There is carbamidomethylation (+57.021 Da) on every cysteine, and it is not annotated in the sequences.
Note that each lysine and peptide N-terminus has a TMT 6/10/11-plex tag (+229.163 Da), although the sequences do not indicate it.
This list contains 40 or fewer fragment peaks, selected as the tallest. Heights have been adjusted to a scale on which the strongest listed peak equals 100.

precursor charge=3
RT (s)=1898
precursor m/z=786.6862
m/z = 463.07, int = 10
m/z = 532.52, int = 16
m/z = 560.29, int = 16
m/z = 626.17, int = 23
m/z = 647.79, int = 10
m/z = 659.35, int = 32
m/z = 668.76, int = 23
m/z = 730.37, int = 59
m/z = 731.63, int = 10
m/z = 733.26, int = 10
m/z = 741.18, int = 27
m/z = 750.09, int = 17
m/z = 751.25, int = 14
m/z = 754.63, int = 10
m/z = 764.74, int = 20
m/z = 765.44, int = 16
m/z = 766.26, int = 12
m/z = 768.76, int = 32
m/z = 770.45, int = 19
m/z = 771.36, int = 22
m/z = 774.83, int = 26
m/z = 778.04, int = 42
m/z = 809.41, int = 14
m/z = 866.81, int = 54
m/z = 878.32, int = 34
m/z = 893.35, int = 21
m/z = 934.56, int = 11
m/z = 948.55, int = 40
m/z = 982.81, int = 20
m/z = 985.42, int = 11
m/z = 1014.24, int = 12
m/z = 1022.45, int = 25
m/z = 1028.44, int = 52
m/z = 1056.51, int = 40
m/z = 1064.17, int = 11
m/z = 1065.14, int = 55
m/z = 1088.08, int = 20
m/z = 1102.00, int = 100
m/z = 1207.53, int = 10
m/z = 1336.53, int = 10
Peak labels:
| m/z | ion |
|---|---|
| 463.07 | y3 +CFH |
| 626.17 | y4 +Y |
| 741.18 | y5 +D |
| 878.32 | y6 +H |
| 1336.53 | y10 |
| 668.76 | y10^2+ |
| 733.26 | y11^2+ +E |
| 560.29 | b4 |
| 659.35 | b5 +V |
| 730.37 | b6 +A |
| 893.35 | b7 +Y |
| 1022.45 | b8 +E |
| 1207.53 | b10 +GQ |
| 647.79 | b11^2+ +S |
| 809.41 | b13^2+ +WH |
| 866.81 | b14^2+ +D |
| 948.55 | b15^2+ +Y |
| 1028.44 | b16^2+ +C |
| 1102.00 | b17^2+ +F |
Best candidate: GSSVVAYEGQSWHDYCFH
Posterior probability: 0.99
Mods: only the fixed ones
Chemical formula: C103[13C]4H145N26[15N]O32S
Monoisotopic mass: 2357.0374 Da
Precursor error: -0.3 ppm
Matched intensity: 57%
Measured neutral mass: 2357.037 Da
Peptide ends: one end was not made by the enzyme

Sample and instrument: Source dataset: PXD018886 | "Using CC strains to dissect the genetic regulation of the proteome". Origin (species): Mus musculus. Sample conditions: material: liver; strain: Collaborative Cross inbred strains (mixed); mixed: 10 Collaborative Cross mice of both sexes plus pooled reference channel. Protease: trypsin. For these measurements the instrument was Orbitrap Fusion Lumos and fragmentation was done by CID. The fragment scans are low resolution (about ±0.5 m/z).